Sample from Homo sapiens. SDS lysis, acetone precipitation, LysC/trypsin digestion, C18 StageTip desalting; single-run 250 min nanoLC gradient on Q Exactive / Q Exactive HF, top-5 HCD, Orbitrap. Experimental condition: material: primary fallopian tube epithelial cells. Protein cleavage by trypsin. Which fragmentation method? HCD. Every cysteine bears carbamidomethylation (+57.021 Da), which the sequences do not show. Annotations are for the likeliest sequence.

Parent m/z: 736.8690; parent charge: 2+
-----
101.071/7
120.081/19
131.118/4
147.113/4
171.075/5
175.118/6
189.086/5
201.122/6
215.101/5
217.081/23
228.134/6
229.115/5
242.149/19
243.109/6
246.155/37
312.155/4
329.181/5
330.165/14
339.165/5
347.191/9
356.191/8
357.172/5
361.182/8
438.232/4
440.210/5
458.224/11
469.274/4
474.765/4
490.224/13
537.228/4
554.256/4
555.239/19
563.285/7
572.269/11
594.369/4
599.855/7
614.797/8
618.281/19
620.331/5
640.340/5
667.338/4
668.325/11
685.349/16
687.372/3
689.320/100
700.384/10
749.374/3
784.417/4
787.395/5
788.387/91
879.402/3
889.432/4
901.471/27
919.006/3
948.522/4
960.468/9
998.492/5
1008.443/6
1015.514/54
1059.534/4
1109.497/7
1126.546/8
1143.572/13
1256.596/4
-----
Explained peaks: 175.118: y1 +R, 246.155: y2 +A, 361.182: y3 +D, 490.224: y4 +E, 618.281: y5 +Q, 689.320: y6 +A, 788.387: y7 +V, 901.471: y8 +L, 1015.514: y9 +N, 1143.572: y10 +Q, 217.081: b2 +TD, 330.165: b3 +L, 458.224: b4 +Q, 572.269: b5 +N, 685.349: b6 +L, 784.417: b7 +V, 998.492: y9-NH3, 1126.546: y10-NH3, 563.285: y10-H2O(2+), 312.155: b3-H2O, 440.210: b4-H2O, 554.256: b5-H2O, 555.239: b5-NH3, 667.338: b6-H2O, 668.325: b6-NH3, 189.086: a2, 228.134: NL internal, 242.149: LQ internal, 243.109: QN internal, 356.191: LQN internal, 469.274: LQNL internal, 101.071: immonium Q
Call: TDLQNLVAQEDAR (0.99)
Modified residues: none
Formula: C60H101N19O24
Precursor error: -2.2 ppm
Explained intensity: 76%
Order taken from the database: T1-D2